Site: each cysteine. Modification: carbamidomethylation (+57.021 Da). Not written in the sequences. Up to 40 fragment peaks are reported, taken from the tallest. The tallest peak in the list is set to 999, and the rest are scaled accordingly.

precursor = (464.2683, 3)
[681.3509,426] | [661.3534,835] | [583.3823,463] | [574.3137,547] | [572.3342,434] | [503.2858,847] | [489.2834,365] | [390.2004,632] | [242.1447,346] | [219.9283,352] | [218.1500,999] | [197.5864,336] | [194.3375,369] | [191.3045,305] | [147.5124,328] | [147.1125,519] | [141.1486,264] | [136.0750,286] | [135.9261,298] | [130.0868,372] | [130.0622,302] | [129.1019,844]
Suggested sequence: IKLDLFSALGDAK [high]
Modified residues: none
Formula: C64H107N15O19
Mass error: -2.7 ppm
Share of listed intensity explained: 58%
Cleavages seen: 7 of 12
Taxon: Homo sapiens
Order not fixed by the main ion series: I1-L5, G10-D11
Explained peaks:
mz,ion
218.1500,y2
503.2858,y5
129.1019,y1-H2O
661.3534,y7
390.2004,y4
574.3137,y6
147.1125,y1
583.3823,b5
130.0868,y1-NH3

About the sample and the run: Species of origin: Homo sapiens. Recorded for this sample: material: retinal pigment epithelium, organelle-enriched fraction; clinical group: no AMD (Minnesota Grading System stage 1). Enzymatic digestion was performed using trypsin. These spectra were measured on Orbitrap Fusion Lumos.